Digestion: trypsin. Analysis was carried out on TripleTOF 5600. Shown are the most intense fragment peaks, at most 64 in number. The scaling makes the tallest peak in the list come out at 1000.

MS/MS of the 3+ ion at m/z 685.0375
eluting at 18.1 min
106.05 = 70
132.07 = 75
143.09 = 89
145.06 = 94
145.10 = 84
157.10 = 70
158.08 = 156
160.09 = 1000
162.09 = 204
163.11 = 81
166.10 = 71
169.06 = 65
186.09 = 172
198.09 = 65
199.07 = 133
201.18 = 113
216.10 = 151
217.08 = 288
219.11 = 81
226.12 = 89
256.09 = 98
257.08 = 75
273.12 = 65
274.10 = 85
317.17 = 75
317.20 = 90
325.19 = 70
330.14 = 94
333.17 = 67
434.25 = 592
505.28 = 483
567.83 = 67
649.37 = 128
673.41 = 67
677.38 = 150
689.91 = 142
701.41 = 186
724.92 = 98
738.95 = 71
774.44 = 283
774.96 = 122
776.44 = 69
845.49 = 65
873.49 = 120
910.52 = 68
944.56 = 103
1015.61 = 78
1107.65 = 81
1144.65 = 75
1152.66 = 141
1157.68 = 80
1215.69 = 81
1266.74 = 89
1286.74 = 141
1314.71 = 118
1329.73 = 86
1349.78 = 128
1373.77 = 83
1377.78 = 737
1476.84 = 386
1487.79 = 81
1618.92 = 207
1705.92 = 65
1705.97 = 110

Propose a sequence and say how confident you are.
- (itraq8)-EAPVPRPTPQVAASGGQS, high

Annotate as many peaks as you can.
106.05: y1 | 434.25: b1 | 505.28: b2 | 701.41: b4 | 1152.66: b8 | 1377.78: b10 | 1476.84: b11 | 774.44: b12 2+ | 1618.92: b13 | 1705.97: b14 | 910.52: b16 2+ | 216.10: y2-H2O | 217.08: y2-NH3 | 273.12: y3-H2O | 274.10: y3-NH3 | 330.14: y4-H2O | 567.83: b8-H2O 2+ | 873.49: b15-NH3 2+ | 673.41: a4 | 1349.78: a10 | 186.09: GQ internal | 226.12: PQ internal | 677.38: PRPTPQ internal

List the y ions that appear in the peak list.
y1.

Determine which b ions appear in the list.
b1, b2, b4, b8, b10, b11, b12, b13, b14 and b16.